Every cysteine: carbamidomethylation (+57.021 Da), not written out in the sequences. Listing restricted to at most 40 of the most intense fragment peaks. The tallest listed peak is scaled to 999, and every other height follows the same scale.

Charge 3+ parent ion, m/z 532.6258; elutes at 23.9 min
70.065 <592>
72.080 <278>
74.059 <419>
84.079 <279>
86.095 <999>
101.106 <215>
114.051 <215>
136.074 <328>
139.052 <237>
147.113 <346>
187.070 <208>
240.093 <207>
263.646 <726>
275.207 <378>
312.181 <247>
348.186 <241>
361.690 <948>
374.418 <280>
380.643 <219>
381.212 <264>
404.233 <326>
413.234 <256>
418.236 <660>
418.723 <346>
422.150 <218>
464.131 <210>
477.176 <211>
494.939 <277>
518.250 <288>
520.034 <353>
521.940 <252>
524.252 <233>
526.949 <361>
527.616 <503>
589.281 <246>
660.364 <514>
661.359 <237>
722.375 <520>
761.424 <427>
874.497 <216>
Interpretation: (ac)-AHRFPALTQEQKK
How sure: fairly confident
Monoisotopic mass: 1594.8580 Da
Intensity explained: 48%
Protein match: Fructose-bisphosphate aldolase B (ALDOB, P05062)
Taxon: Homo sapiens
Peak annotations: 70.065 [imm. P]; 74.059 [y1 2+]; 86.095 [imm. L/I]; 101.106 [imm. K]; 147.113 [y1]; 275.207 [y2]; 361.690 [b6 2+]; 381.212 [y6 2+]; 418.236 [b7 2+]; 526.949 [parent-NH3 3+]; 660.364 [y5]; 722.375 [b6]; 761.424 [y6]; 874.497 [y7]

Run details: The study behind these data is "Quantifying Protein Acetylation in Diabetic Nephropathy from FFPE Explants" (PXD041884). In terms of species, the sample is from Homo sapiens. Experimental condition: material: kidney explant tissue (formalin-fixed paraffin-embedded); clinical group: non-diabetic control. The digestion used trypsin. The mass spectrometer used was 6550 iFunnel Q-TOF LC/MS, with CID as the fragmentation method.